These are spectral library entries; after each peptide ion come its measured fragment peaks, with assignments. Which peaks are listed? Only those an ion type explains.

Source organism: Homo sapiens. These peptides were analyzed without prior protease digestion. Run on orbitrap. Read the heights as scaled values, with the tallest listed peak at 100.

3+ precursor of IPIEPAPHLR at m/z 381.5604
84.046,3 (immonium E-H2O)
86.097,69 (immonium L/I)
110.072,4 (immonium H)
112.087,3 (immonium R-NH3)
141.103,5 (int PA-CO)
169.098,7 (int PA)
175.119,12 (y1)
183.150,44 (a2)
211.145,23 (b2)
215.140,10 (int IE-CO)
243.135,6 (int IE)
288.203,9 (y2)
340.187,15 (int PIE)
425.262,10 (y3)
437.240,6 (int PIEP)
505.283,4 (y4-NH3)
508.279,5 (int PIEPA)
522.315,71 (y4)
593.352,6 (y5)
690.405,100 (y6)
801.439,68 (y7-H2O)
819.448,21 (y7)
932.531,4 (y8)
1029.584,68 (y9)
Probability: 99%

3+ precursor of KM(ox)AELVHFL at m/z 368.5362
84.045,15 (immonium E-H2O)
84.082,23 (immonium K-NH3)
86.097,100 (immonium L/I)
102.056,19 (immonium E)
110.072,34 (immonium H)
120.081,39 (immonium F)
212.139,12 (b2-CH4SO)
276.137,7 (b2)
279.170,6 (y2)
283.177,6 (b3-CH4SO)
347.175,17 (b3)
384.201,23 (int VHF)
412.219,7 (b4-CH4SO)
416.230,23 (y3)
458.208,5 (b4-H2O)
476.217,20 (b4)
497.289,5 (y4-H2O)
515.300,18 (y4)
Probability: 99%

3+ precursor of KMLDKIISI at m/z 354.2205
84.081,19 (immonium K-NH3)
86.097,100 (immonium L/I)
132.102,12 (y1)
201.124,2 (y2-H2O)
219.134,4 (y2)
373.226,2 (b3)
488.254,3 (b4)
616.351,3 (b5)
711.423,2 (b6-H2O)
Probability: 99%

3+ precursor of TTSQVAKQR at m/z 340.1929
72.082,25 (immonium V)
74.061,100 (a1)
84.045,45 (immonium Q-NH3)
84.081,37 (immonium K-NH3)
101.071,32 (immonium Q)
112.087,12 (immonium R-NH3)
175.108,16 (a2)
303.178,12 (y2)
356.712,14 (y6-NH3++)
431.271,16 (y3)
502.311,48 (y4)
601.377,62 (y5)
816.462,65 (y7)
917.517,33 (y8)
Probability: 99%